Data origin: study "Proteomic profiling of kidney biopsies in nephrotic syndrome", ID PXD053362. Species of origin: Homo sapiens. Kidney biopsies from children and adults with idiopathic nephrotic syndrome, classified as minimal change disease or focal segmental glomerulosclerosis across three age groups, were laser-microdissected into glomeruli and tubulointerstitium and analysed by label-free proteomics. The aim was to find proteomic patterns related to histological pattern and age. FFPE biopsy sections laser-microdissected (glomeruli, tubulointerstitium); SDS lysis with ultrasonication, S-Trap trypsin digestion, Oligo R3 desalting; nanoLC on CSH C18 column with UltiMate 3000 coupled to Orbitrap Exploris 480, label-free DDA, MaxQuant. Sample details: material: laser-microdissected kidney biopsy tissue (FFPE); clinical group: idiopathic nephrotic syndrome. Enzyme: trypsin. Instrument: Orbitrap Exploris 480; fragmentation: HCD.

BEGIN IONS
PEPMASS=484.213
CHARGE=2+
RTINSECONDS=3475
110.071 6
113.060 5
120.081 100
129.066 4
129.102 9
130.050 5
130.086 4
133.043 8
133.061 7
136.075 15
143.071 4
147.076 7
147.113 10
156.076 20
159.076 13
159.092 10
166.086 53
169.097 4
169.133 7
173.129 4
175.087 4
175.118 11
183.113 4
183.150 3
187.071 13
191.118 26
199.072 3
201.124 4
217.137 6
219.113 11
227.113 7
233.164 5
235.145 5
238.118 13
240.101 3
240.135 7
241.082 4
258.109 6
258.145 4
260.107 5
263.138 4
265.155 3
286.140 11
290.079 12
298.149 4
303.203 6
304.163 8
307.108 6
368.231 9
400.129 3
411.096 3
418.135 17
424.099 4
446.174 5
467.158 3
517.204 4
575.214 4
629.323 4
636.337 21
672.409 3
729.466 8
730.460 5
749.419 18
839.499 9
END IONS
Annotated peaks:
ion	m/z
y1 +F	166.086
y2 +V	265.155
b2 +DA	187.071
b3 +V	286.140
b4 +C[+57.0215]	446.174
b5 +E	575.214
a2	159.076
a3	258.145
imm(F)	120.081
imm(C(cam))	133.043
Proposed peptide: DAVC[+57.0215]EQVF
Match probability: 0.98
Competing matches: n/a
Elemental formula: C41H62N10O15S
Theoretical neutral mass: 966.4117 Da
Matched intensity: 35%
Bonds covered: 6 of 7
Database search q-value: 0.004
Protein match: Retinol-binding protein 5 (RBP5, P82980)
Cleavage: one end was not made by the enzyme
Stretches of unproven order: D1-A2